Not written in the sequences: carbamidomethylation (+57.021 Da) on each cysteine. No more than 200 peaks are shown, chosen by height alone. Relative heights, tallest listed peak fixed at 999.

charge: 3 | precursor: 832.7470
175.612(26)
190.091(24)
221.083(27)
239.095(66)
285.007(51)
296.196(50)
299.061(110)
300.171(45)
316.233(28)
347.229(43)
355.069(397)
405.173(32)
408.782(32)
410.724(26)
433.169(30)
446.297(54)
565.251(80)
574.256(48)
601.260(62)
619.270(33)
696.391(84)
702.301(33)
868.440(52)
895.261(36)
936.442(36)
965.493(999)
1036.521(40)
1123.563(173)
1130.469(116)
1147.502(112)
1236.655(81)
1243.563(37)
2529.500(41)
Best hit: LWSNGETSNSAIISAPGDYSVTVK - strong, 90%
Elemental formula: C109H170N28O39 | Theoretical neutral mass: 2495.2180 Da | Mass error: +0.5 ppm | Bonds covered: 9 of 23 | Source protein: T9SS type B sorting domain-containing protein (Fjoh_4934, A5FA40) | Residues: 577-600 | Precursor neutral mass: 2495.219 Da | Peptide ends: one end was not made by the enzyme
Peak assignments:
b2: 300.171
y3: 347.229
int(PGDY): 433.169
y4: 446.297
int(PGDYSV): 619.270
y6: 696.391
y8: 868.440
y9: 965.493
y11: 1123.563
b11-NH3: 1130.469
b11: 1147.502
y12: 1236.655
b12-NH3: 1243.563

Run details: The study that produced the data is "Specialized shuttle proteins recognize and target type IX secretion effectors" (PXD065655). The sample originates from Flavobacterium johnsoniae. The protease here was trypsin. These spectra were measured on Q Exactive Plus. Multiply charged fragments may be listed at their singly charged m/z, since the data were charge-deconvoluted.